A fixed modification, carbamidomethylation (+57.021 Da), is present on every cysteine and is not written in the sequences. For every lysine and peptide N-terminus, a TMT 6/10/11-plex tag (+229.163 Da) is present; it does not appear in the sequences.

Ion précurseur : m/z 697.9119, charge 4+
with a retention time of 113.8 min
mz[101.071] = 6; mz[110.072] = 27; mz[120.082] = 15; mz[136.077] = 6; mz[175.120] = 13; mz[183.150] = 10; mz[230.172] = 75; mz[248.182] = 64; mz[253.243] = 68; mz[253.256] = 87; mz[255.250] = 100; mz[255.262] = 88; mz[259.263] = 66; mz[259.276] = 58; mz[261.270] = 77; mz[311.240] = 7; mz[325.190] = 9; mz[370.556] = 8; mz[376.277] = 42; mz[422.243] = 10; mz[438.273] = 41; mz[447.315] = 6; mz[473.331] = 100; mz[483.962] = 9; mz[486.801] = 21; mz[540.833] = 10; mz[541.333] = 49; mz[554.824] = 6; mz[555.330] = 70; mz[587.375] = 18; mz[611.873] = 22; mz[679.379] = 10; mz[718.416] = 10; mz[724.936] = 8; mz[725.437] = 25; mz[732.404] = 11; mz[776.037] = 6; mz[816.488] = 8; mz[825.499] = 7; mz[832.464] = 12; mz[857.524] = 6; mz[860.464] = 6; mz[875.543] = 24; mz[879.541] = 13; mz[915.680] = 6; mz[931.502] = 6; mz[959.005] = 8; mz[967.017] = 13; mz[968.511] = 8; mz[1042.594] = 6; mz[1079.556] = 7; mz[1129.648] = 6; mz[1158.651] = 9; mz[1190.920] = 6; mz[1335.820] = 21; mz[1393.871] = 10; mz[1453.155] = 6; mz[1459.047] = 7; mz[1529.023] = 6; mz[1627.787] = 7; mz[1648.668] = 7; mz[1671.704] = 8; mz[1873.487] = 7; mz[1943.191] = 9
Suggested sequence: KSSNPHILNISPPLNMNPK
Confidence: 99%
Lower-ranked matches: none
Mods: only the fixed ones | Calculated monoisotopic mass: 2787.6038 Da | Bonds covered: 13 of 18 | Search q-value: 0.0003 | Protein: Hydroxysteroid dehydrogenase-like protein 2 (MGAL_10B011465, A0A8B6BVE0) | Species: Mytilus galloprovincialis
Matched peaks: 110.072: imm. H | 230.172: tag ion | 325.190: internal-PLN | 370.556: b6+++ | 376.277: y1 | 422.243: internal-PPLN | 438.273: b4++ | 473.331: y2 | 483.962: b9+++ | 486.801: b5++ | 555.330: b6++ | 587.375: y3 | 611.873: b7++ | 718.416: y4 | 725.437: b9++ | 816.488: b11-H2O++ | 825.499: b11++ | 832.464: y5 | 857.524: b4-H2O | 875.543: b4 | 1042.594: y7 | 1158.651: b17++ | 1335.820: b8
Apparently also in the isolation window: KYEMFAQTLQQSR, 3+, precursor 696.72. Ions: 175.120: y1 | 732.404: y6 | 860.464: y7 | 879.541: b3 | 931.502: y8

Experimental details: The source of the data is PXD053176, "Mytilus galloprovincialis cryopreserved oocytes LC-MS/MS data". organism=Mytilus galloprovincialis. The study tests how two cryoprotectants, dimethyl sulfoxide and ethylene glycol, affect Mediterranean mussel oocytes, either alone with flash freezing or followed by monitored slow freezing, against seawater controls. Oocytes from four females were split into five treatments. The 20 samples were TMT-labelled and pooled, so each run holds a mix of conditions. Conditions of this sample: material: oocytes; multiplexed conditions: seawater control, DMSO 1.5 M, ethylene glycol 1.5 M, each cryoprotectant with flash freezing or monitored slow freezing; fraction: 8. The proteins underwent trypsin digestion. Source instrument: LTQ Orbitrap Elite.